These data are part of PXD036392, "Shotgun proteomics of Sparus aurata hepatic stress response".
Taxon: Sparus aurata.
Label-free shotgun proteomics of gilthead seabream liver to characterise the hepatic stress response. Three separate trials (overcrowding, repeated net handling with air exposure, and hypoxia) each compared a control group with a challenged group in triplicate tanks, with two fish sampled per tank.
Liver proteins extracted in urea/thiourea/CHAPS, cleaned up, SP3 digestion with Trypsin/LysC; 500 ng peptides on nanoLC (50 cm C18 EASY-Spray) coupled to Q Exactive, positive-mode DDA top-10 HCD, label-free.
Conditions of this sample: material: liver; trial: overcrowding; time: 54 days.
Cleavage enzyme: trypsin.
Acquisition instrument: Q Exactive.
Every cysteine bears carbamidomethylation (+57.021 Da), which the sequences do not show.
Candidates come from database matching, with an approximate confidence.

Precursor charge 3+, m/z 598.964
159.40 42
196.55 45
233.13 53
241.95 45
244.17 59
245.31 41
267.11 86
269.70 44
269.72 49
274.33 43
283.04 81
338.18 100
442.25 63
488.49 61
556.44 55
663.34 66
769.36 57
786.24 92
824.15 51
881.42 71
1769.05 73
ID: HETIAEGGVTHPIDYR
Certainty: uncertain
Interpreted peaks: b2 (267.11), y2 (338.18), y5 (663.34)